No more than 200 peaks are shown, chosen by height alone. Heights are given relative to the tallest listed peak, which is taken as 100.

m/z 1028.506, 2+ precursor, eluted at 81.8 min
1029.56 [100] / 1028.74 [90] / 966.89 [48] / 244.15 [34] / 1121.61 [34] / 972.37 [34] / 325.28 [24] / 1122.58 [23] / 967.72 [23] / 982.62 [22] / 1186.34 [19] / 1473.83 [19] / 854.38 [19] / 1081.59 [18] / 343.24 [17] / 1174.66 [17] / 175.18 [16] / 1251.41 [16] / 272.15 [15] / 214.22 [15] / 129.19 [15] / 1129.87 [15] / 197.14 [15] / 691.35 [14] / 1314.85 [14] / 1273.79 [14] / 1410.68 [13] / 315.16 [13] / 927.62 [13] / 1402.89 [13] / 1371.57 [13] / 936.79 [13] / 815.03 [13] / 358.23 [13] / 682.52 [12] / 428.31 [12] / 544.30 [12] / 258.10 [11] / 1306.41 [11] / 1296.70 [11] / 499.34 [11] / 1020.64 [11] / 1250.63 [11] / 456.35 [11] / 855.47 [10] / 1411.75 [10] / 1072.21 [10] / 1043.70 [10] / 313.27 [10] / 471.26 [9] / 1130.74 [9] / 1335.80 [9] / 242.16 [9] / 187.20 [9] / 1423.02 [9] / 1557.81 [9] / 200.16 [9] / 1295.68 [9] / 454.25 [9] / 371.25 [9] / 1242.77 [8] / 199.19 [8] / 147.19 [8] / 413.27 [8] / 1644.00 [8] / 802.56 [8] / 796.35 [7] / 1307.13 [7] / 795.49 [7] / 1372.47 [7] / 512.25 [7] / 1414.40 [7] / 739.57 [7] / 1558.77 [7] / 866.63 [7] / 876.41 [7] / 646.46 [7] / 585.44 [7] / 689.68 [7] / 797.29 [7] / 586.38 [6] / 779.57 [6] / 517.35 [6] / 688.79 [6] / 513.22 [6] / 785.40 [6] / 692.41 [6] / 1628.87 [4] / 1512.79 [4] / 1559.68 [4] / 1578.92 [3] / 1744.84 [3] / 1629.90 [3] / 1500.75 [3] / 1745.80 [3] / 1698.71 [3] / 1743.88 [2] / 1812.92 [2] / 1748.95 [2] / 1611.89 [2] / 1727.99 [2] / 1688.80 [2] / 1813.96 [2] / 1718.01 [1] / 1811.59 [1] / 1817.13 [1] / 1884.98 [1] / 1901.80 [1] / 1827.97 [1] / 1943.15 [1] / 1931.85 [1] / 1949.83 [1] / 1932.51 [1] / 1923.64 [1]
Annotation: 129.19 = y1-H2O+, 147.19 = y1+, 244.15 = y2+, 313.27 = b3+, 358.23 = y3+, 428.31 = b4+, 471.26 = a5+, 499.34 = b5+, 544.30 = y5+, 646.46 = b6+, 691.35 = y6+, 692.41 = y6+ 13C, 779.57 = y13++, 785.40 = b14++, 815.03 = y14++, 854.38 = y7+, 855.47 = y7+ 13C, 876.41 = b8+, 927.62 = y16-H2O++, 972.37 = y17++, 982.62 = y8+, 1081.59 = y9+, 1295.68 = y11+, 1410.68 = y12+, 1411.75 = y12+ 13C, 1512.79 = b13+, 1557.81 = y13+, 1558.77 = y13+ 13C, 1611.89 = y14-NH3+, 1628.87 = y14+, 1629.90 = y14+ 13C, 1698.71 = b15+, 1743.88 = y15+, 1812.92 = b16+, 1813.96 = b16+ 13C
Matches:
  IAQDAFDDVVKYFGENPK [99%]
Monoisotopic mass: 2054.9949 Da
Matched intensity: 29%
From protein: Formin-like protein 2 (FMNL2, Q96PY5)
Position in protein: 946-963
Organism: Homo sapiens
Stretches of unproven order: A2-Q3

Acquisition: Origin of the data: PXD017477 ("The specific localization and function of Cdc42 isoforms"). The specimen is from Homo sapiens. Sample conditions: strain: HEK; material: cell lysate; extract: GFP-Trap immunoprecipitation, on-bead trypsin/LysC digest; time: 2 days after transfection. Enzyme used for proteolysis: trypsin. For these measurements the instrument was Orbitrap Fusion and fragmentation was done by HCD. Fragment tolerance: 0.5 m/z.